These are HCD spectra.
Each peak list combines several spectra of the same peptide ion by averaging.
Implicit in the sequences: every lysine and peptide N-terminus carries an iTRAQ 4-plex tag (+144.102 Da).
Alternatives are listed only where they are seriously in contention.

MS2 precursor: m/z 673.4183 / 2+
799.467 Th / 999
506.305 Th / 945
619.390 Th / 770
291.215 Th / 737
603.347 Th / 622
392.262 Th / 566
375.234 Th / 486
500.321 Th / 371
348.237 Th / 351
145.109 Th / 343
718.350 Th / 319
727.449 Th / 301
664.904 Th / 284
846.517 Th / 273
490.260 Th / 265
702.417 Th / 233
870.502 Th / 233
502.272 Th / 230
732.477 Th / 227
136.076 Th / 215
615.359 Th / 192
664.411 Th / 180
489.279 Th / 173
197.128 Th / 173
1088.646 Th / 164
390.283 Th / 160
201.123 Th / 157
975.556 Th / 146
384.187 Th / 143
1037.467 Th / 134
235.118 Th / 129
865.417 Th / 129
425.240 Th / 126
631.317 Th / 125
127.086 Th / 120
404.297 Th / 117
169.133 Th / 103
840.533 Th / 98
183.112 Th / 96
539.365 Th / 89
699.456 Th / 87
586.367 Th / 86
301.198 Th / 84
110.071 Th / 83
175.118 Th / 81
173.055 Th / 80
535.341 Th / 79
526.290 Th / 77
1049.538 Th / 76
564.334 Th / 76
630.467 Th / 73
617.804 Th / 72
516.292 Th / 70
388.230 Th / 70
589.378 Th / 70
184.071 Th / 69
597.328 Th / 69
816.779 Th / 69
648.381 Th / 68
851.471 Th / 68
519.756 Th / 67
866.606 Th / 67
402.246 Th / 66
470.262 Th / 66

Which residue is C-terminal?
Residue: lysine (K).

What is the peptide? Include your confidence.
{"ILENIINTK": "near certain"}

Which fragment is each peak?
145.109	tag ion
291.215	y1
375.234	y2-NH3
392.262	y2
470.262	LENI internal
489.279	y3-NH3
500.321	b3
506.305	y3
619.390	y4
664.411	prec-H2O^2+
664.904	prec-NH3^2+
699.456	a5
727.449	b5
732.477	y5
840.533	b6
846.517	y6
975.556	y7
1088.646	y8

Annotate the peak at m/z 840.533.
You are looking at b6 at m/z 840.533, which corresponds to the first 6 residues (ILENII), charge 1+.

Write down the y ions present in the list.
y1, y2, y3, y4, y5, y6, y7 and y8.

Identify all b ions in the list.
b3, b5 and b6.